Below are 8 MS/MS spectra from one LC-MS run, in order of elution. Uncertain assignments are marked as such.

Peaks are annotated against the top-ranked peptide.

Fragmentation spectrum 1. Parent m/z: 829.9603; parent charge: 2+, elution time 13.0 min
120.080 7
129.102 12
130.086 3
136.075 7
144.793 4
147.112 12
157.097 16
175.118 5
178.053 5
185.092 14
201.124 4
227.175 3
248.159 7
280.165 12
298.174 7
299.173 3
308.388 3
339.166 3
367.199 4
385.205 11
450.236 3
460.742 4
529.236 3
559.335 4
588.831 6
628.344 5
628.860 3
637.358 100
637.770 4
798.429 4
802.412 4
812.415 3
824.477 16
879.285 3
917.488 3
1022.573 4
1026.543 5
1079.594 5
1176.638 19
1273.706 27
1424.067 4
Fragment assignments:
y1 +K 147.112
y2 +T 248.159
y5 +PTL 559.335
y8 +PPA 824.477
y10 +PT 1022.573
y11 +G 1079.594
y12 +P 1176.638
y12(2+) 588.831
y13 +P 1273.706
y13(2+) 637.358
b2 +SP 185.092
b3 +I 298.174
b4 +S 385.205
y1-H2O 129.102
y1-NH3 130.086
y13-H2O(2+) 628.344
b3-H2O 280.165
b4-H2O 367.199
a2 157.097
internal-IS 201.124
internal-SPPG 339.166
Putative IDs:
  SPISPPGPTPPAPTLTK as its M+1 isotope (0.99)

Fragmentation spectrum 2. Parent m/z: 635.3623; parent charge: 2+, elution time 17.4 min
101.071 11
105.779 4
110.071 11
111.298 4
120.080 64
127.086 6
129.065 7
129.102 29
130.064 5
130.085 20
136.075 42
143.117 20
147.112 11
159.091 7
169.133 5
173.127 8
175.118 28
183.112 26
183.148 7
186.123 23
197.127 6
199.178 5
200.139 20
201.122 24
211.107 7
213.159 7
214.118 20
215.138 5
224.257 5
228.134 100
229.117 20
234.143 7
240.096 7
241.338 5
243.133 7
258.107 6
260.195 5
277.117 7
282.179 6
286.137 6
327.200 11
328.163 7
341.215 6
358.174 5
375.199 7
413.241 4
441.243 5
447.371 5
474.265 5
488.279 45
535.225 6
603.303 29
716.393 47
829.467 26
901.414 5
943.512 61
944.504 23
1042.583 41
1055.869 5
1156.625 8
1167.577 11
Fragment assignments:
y1 +R 175.118
y3 +GE[+14.0157] 375.199
y4 +L 488.279
y5 +D 603.303
y6 +I 716.393
y7 +L 829.467
y8 +N 943.512
y9 +V 1042.583
y10 +N 1156.625
b2 +IN 228.134
b3 +V 327.200
b4 +N 441.243
y3-NH3 358.174
b2-NH3 211.107
a2 200.139
internal-NV-CO 186.123
internal-ID-CO 201.122
internal-NV 214.118
internal-ID 229.117
internal-DLG 286.137
internal-NLI 341.215
Putative IDs:
  INVNLIDLGE[+14.0157]R (0.90)

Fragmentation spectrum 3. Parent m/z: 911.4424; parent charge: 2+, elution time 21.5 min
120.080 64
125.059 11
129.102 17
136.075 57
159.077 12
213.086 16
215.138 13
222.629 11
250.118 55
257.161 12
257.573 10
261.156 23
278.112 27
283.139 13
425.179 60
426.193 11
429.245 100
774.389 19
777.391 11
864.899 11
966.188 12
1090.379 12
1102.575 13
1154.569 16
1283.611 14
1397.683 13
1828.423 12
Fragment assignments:
y2 +NK 261.156
y4 +PA 429.245
y7 +NSF 777.391
y10 +TLY 1154.569
y11 +E 1283.611
b2 +NY 278.112
b3 +F 425.179
y1-H2O 129.102
a2 250.118
internal-TL 215.138
internal-PAN 283.139
immonium F 120.080
immonium Y 136.075
Putative IDs:
  NYFLETLYNSFPANK as its M+1 isotope (0.90)

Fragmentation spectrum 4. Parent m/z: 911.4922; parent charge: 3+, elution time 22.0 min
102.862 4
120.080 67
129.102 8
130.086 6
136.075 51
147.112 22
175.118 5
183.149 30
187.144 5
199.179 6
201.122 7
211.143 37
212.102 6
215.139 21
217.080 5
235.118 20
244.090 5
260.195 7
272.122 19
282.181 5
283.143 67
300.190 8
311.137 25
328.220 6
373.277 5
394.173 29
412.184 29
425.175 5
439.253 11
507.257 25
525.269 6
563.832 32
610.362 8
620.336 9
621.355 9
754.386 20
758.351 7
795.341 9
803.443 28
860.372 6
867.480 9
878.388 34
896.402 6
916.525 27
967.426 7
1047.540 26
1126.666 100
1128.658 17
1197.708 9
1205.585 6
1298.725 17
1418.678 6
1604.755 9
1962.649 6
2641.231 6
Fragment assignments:
y1 +K 147.112
y2 +I 260.195
y3 +L 373.277
y3(2+) 187.144
y7 803.443
y8 +I 916.525
y10 +PL 1126.666
y10(2+) 563.832
y11 +A 1197.708
y12 +T 1298.725
b2 +FY 311.137
b3 +T 412.184
b4 +L 525.269
b14 1604.755
y1-H2O 129.102
y1-NH3 130.086
b3-H2O 394.173
b4-H2O 507.257
b5-H2O 620.336
a2 283.143
internal-IP-CO 183.149
internal-TV 201.122
internal-IP 211.143
internal-TL 215.139
internal-DT 217.080
internal-PH 235.118
internal-APL 282.181
internal-TLI 328.220
internal-PLID 439.253
immonium F 120.080
immonium Y 136.075
Putative IDs:
  FYTLIPHNFGNQTAPLIDTVDLIK as its M+2 isotope (0.75)
  FYTLIPHNFGN[+0.9840]QTAPLIDTVDLIK as its M+1 isotope (0.05)
  FYTLIPHN[+0.9840]FGNQTAPLIDTVDLIK as its M+1 isotope (0.05)

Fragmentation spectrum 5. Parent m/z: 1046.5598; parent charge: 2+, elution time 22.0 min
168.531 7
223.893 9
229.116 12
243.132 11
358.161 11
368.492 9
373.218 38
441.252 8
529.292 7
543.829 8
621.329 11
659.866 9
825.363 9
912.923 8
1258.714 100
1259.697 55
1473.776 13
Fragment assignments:
y3 +PTR 373.218
y5 +TF 621.329
y11 1258.714
b2 +ID 229.116
internal-IE 243.132
internal-DIE 358.161
Putative IDs:
  IDIEFSQPISQVITFPTR as its M+1 isotope (0.60)

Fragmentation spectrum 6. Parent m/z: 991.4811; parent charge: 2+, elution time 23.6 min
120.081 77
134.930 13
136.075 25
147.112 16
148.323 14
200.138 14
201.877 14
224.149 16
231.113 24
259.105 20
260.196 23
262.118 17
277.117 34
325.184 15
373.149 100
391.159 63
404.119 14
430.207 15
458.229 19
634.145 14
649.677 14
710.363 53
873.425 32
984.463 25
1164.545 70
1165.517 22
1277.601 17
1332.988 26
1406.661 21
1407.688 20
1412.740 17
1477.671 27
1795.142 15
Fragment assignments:
y1 +K 147.112
y2 +L 260.196
y6 710.363
y7 +Y 873.425
y9 +YQ 1164.545
y11 +EI 1406.661
b2 +EF 277.117
b3 +N 391.159
y8-NH3 984.463
b2-H2O 259.105
b3-H2O 373.149
internal-FN 262.118
immonium F 120.081
immonium Y 136.075
Putative IDs:
  EFNLAEIYQYSFTDLK as its M+1 isotope (0.99)

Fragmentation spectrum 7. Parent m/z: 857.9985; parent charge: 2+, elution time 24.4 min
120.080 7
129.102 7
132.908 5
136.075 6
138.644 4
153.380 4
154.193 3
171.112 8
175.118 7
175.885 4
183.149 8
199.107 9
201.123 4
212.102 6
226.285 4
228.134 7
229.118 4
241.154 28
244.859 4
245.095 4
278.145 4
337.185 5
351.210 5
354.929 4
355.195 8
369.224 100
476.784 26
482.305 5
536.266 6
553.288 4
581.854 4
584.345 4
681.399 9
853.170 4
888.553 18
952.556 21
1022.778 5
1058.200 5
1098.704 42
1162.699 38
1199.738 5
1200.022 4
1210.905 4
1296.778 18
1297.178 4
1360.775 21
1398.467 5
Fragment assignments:
y1 +R 175.118
y3 +PP 369.224
y4 +I 482.305
y8 952.556
y8(2+) 476.784
y10 +PL 1162.699
y10(2+) 581.854
y12 +PT 1360.775
b2 +[+27.9949]-VL 241.154
b3 +N 355.195
b5 +PT 553.288
y3-H2O 351.210
y10-CH4SO 1098.704
y11-CH4SO 1199.738
b3-H2O 337.185
b5-NH3 536.266
internal-PT-CO 171.112
internal-PT 199.107
internal-NP 212.102
internal-LN 228.134
internal-PM[+15.9949] 245.095
internal-PM[+15.9949]ILI 584.345
internal-PLPM[+15.9949]IL 681.399
Putative IDs:
  [+27.9949]-VLNPTPLPM[+15.9949]ILIPPR (0.85)

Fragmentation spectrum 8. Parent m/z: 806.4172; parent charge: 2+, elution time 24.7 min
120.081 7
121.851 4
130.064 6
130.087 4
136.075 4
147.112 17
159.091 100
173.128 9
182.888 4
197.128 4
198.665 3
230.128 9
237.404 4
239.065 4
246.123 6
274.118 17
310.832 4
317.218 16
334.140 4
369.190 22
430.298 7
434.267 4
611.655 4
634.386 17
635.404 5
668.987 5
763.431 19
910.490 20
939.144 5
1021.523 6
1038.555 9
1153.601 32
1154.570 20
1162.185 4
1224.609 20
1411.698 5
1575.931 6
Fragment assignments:
y1 +K 147.112
y3 +GL 317.218
y4 +L 430.298
y6 +GF 634.386
y7 +E 763.431
y8 +F 910.490
y9 +Q 1038.555
y10 +D 1153.601
y11 +A 1224.609
y1-NH3 130.087
y9-NH3 1021.523
b3-H2O 369.190
a2 173.128
internal-SW-CO 246.123
internal-SW 274.118
internal-FEG 334.140
immonium F 120.081
immonium W 159.091
Putative IDs:
  LSWADQFEGFLGLK as its M+1 isotope (0.99)

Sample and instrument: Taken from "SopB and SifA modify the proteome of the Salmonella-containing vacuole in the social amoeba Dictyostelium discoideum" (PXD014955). Species listed for the study: Dictyostelium discoideum and Salmonella enterica subsp. enterica serovar Typhimurium str. 14028S. Sample conditions: fraction: gel slice 3. Proteins were digested with trypsin. MS2 spectra: HCD, acquired on Q Exactive.